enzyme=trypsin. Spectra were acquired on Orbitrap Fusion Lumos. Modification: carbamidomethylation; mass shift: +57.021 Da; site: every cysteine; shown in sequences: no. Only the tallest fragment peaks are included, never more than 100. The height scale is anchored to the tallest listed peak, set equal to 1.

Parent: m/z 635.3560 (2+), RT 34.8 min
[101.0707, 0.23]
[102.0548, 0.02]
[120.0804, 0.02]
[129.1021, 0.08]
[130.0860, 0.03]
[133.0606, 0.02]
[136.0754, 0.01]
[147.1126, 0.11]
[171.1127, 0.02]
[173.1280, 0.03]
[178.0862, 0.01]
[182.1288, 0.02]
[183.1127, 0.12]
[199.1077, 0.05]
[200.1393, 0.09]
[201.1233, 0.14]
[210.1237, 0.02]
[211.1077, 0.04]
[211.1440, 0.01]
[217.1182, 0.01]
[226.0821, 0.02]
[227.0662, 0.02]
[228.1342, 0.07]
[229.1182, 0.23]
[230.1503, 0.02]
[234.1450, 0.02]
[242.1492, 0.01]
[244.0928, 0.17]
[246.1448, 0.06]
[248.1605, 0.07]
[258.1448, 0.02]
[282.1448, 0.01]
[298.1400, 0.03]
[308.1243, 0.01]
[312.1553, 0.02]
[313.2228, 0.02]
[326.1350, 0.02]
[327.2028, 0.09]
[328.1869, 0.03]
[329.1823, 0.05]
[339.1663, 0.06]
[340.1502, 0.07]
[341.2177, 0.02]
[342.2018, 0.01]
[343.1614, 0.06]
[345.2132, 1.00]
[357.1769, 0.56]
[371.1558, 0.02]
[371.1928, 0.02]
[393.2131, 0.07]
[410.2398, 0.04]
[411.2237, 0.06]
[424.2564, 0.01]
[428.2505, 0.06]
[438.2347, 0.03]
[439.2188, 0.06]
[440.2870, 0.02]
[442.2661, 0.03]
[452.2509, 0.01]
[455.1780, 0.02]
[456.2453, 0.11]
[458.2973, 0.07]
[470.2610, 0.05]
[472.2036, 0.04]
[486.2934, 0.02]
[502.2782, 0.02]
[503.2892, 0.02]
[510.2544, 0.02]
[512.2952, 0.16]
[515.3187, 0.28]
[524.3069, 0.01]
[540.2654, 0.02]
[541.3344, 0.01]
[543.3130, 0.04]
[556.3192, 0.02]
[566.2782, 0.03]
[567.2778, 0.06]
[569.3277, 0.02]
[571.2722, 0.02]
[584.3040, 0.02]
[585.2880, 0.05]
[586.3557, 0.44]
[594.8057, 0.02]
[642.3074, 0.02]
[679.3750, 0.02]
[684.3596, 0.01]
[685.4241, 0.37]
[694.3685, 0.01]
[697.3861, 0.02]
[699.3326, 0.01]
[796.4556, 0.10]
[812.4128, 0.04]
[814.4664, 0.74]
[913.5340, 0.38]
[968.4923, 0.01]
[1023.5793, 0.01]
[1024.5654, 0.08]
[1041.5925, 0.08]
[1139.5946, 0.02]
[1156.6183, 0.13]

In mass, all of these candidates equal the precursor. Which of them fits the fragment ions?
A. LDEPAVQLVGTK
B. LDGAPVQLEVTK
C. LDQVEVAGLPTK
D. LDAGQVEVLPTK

Select C (LDQVEVAGLPTK).

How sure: 99%
Assigned peaks: 101.0707 -> immonium Q; 102.0548 -> immonium E; 129.1021 -> y1-H2O+; 130.0860 -> y1-NH3+; 147.1126 -> y1+; 171.1127 -> internal VA; 199.1077 -> internal PT; 200.1393 -> internal QV-CO; 201.1233 -> a2+; 211.1077 -> b2-H2O+; 211.1440 -> internal LP; 228.1342 -> internal QV; 229.1182 -> b2+; 230.1503 -> y2-H2O+; 242.1492 -> internal AGL; 244.0928 -> internal DQ; 248.1605 -> y2+; 327.2028 -> y3-H2O+; 328.1869 -> y3-NH3+; 329.1823 -> a3+; 339.1663 -> b3-H2O+; 340.1502 -> b3-NH3+; 341.2177 -> internal VAGL; 343.1614 -> internal DQV; 345.2132 -> y3+; 357.1769 -> b3+; 428.2505 -> a4+; 438.2347 -> b4-H2O+; 439.2188 -> b4-NH3+; 440.2870 -> y4-H2O+; 456.2453 -> b4+; 458.2973 -> y4+; 472.2036 -> internal DQVE; 512.2952 -> y10-H2O++; 515.3187 -> y5+; 567.2778 -> b5-H2O+; 569.3277 -> y6-NH3+; 585.2880 -> b5+; 586.3557 -> y6+; 684.3596 -> b6+; 685.4241 -> y7+; 796.4556 -> y8-H2O+; 812.4128 -> b8+; 814.4664 -> y8+; 913.5340 -> y9+; 1023.5793 -> y10-H2O+; 1024.5654 -> y10-NH3+; 1041.5925 -> y10+; 1139.5946 -> y11-NH3+; 1156.6183 -> y11+